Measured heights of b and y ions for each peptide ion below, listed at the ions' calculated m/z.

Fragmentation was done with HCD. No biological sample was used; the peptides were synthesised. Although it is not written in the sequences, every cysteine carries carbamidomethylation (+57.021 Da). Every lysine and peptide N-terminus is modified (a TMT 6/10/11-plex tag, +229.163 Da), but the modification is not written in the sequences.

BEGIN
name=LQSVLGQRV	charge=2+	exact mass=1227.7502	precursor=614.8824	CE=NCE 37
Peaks
118.086: 32 [y1], 274.187: 113 [y2], 343.254: 887 [b1], 402.246: 32 [y3], 459.267: 194 [y4],
471.313: 500 [b2], 556.343: 597 [b8++], 558.345: 645 [b3], 572.352: 226 [y5], 657.413: 1000 [b4],
671.420: 129 [y6], 758.452: 323 [y7], 770.497: 581 [b5], 827.519: 290 [b6], 886.510: 500 [y8],
955.577: 161 [b7]
END

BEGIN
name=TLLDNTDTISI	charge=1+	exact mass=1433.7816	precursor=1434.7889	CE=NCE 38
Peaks
331.218: 810 [b1], 444.302: 820 [b2], 557.386: 360 [b3], 672.413: 1000 [b4], 786.456: 250 [b5],
887.504: 60 [b6], 1002.531: 540 [b7], 1103.578: 160 [b8]
END

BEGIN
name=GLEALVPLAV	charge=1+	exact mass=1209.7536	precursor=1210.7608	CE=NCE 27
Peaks
399.260: 30 [y4], 400.276: 10 [b2], 498.329: 10 [y5], 529.318: 50 [b3], 600.355: 100 [b4],
713.440: 390 [b5], 811.492: 10 [y8], 812.508: 1000 [b6], 909.561: 10 [b7], 1022.645: 50 [b8],
1093.682: 80 [b9]
END

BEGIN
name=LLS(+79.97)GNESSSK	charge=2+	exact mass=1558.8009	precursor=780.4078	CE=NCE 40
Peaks
343.254: 1000 [b1], 376.276: 390 [y1], 456.338: 290 [b2], 463.308: 250 [y2], 550.340: 260 [y3],
637.372: 270 [y4], 766.414: 90 [y5], 880.457: 70 [y6], 937.479: 160 [y7]
END